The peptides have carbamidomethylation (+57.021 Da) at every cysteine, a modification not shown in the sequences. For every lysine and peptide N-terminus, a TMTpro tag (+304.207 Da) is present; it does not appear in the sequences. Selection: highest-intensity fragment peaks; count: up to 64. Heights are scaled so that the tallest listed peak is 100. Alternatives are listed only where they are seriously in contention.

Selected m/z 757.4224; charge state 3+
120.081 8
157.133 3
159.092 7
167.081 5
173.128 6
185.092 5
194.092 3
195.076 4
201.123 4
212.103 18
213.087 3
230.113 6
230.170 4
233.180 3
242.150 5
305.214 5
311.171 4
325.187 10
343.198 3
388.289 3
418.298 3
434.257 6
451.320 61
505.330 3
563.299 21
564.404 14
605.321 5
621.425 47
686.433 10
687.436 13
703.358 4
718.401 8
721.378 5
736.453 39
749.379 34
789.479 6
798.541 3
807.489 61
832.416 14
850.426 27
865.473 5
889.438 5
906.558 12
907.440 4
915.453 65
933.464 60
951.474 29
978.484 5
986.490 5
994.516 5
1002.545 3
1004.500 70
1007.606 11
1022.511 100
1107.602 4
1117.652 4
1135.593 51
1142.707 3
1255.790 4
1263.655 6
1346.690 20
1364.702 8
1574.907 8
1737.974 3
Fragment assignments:
451.320: y1 +K
564.404: y2 +L
621.425: y3 +G
736.453: y4 +D
807.489: y5 +A
906.558: y6 +V
1007.606: y7 +T
434.257: b1 +E
563.299: b2 +E
749.379: b3 +W
850.426: b4 +T
951.474: b5 +T
1022.511: b6 +A
1135.593: b7 +I
1263.655: b8 +Q
1364.702: b9 +T
789.479: y5-H2O
1117.652: y8-H2O
832.416: b4-H2O
933.464: b5-H2O
1004.500: b6-H2O
1346.690: b9-H2O
721.378: a3
994.516: a6
1107.602: a7
173.128: TV-CO internal
201.123: TV internal
212.103: QT-H2O internal
230.113: QT internal
242.150: IQ internal
325.187: IQT-H2O internal
343.198: IQT internal
159.092: W immonium
305.214: cleaved tag
Best hit: EEWTTAIQTVADGLK 0.99
Mods: only the fixed ones
Formula: C89[13C]14H166N20[15N]4O32
Monoisotopic mass: 2269.2451 Da
Precursor error: +0.1 ppm
Matched intensity: 79%
Protein's organism: Rattus norvegicus

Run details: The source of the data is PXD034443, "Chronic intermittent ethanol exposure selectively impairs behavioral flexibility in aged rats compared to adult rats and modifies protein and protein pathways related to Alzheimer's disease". Sample: Rattus norvegicus. Conditions of this sample: material: hippocampus; time: aged (70 weeks old at start); tmt mix: ethanol gavage and water gavage rats; fraction: 6. Digestion enzyme: trypsin. Run on Q Exactive HF.